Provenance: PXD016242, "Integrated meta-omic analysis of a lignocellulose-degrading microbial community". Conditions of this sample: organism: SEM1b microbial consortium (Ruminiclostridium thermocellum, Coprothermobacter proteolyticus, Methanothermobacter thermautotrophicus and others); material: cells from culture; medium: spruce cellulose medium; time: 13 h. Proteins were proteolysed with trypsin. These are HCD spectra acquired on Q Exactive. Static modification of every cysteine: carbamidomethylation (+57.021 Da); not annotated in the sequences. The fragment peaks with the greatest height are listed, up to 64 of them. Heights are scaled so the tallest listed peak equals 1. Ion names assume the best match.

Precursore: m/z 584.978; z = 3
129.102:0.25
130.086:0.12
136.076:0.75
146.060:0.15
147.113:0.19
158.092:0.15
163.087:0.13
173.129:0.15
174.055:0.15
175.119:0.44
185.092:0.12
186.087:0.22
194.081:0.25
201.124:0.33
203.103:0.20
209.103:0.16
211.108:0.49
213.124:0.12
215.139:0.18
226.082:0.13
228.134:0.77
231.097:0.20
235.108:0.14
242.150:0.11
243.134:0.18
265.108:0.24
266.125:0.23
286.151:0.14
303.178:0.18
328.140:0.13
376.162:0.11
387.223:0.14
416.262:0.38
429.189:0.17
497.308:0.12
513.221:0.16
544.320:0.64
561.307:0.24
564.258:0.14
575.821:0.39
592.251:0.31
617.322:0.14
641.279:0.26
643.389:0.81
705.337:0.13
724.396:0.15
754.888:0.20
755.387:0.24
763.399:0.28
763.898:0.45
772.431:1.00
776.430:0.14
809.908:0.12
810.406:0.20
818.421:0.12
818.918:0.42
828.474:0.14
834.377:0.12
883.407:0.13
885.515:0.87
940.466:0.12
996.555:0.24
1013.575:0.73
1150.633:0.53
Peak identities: 175.119 [y(1)], 303.178 [y(2)], 416.262 [y(3)], 544.320 [y(4)], 643.389 [y(5)], 772.431 [y(6)], 885.515 [y(7)], 1013.575 [y(8)], 1150.633 [y(9)], 575.821 [y(9) 2+], 763.399 [y(12) 2+], 228.134 [b(2)], 158.092 [y(1)-NH3], 286.151 [y(2)-NH3], 996.555 [y(8)-NH3], 754.888 [y(12)-NH3 2+], 818.421 [y(13)-H2O 2+], 818.918 [y(13)-NH3 2+], 211.108 [b(2)-NH3], 186.087 [NA internal], 215.139 [IE-CO internal], 242.150 [QI internal], 243.134 [IE internal], 266.125 [HQ internal], 328.140 [W(+3.99)H internal], 376.162 [NAW(+3.99) internal], 513.221 [NAW(+3.99)H internal], 755.387 [y(12)-NH3 2+ M+1], 763.898 [y(12) 2+ M+1]
Assignment: VQNAW(+3.99)HQIEVQLQR (0.85)
Chemical formula: C76H121N25O23
Intensity explained: 62%
Bonds covered: 10 of 13
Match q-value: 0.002
Species: Coprothermobacter proteolyticus
Neutral mass: 1751.912 Da